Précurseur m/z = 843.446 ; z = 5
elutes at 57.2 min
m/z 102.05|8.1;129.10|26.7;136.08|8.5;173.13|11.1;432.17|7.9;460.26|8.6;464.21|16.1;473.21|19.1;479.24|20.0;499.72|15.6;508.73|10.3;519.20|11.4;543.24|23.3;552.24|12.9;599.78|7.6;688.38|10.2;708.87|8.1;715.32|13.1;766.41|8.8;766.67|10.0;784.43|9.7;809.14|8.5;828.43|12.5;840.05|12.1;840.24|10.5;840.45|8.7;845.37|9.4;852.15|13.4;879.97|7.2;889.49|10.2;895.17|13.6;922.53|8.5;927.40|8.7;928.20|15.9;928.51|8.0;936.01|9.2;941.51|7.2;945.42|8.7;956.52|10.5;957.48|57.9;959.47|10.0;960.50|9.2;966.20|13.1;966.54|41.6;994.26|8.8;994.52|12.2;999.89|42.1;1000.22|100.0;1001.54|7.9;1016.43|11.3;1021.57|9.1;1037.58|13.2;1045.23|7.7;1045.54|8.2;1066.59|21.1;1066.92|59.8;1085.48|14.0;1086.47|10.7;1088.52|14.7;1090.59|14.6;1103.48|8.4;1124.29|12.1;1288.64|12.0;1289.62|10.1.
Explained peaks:
  102.05 immonium E
  136.08 immonium Y
  432.17 b(3)
  464.21 b(8)-H2O++
  473.21 b(8)++
  479.24 y(9)++
  499.72 b(9)-H2O++
  508.73 b(9)++
  519.20 b(4)
  543.24 b(10)-H2O++
  552.24 b(10)++
  599.78 b(11)-H2O++
  688.38 y(6)
  708.87 y(13)++
  715.32 b(6)
  840.05 prec-NH3^5
  927.40 b(8)-H2O
  936.01 y(17)++
  945.42 b(8)
  957.48 y(9)
  966.20 y(26)+++
  966.54 y(26)+++ isotope
  999.89 y(27)+++
  1000.22 y(27)+++ isotope
  1037.58 y(28)+++
  1066.59 y(29)+++
  1066.92 y(29)+++ isotope
  1085.48 b(10)-H2O
  1088.52 y(10)
  1103.48 b(10)
  1288.64 y(12)
Plausible peptides:
- YMHSPVETASLTDVENTIKLLLELVKSLMPGDSFGHKL, 90%
Mods: none | Elemental formula: C189H306N46O58S2 | Intensity explained: 64% | Protein: Peptidase M42 family protein (Amuc_0537, B2UP05) | Position in protein: 322-359 | Protein's organism: Akkermansia muciniphila | Order taken from the database: Y1-H3, P5-V6, E7-T8, D13-L21, L22-V25, S27-L28, P30-D32, S33-L38

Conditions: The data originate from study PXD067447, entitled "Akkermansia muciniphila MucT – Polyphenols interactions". The origin of the sample is Akkermansia muciniphila ATCC BAA-835. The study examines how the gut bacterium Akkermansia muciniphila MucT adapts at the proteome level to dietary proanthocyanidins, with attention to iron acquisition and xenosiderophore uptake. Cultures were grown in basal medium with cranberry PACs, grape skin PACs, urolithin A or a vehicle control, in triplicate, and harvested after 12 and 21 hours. The sample: strain: MucT (ATCC BAA-835); material: cells; medium: basal medium; treatment: vehicle control; time: 21 h. The proteins had been digested by trypsin. The instrument in this experiment was Orbitrap Exploris 480; ions were fragmented by HCD.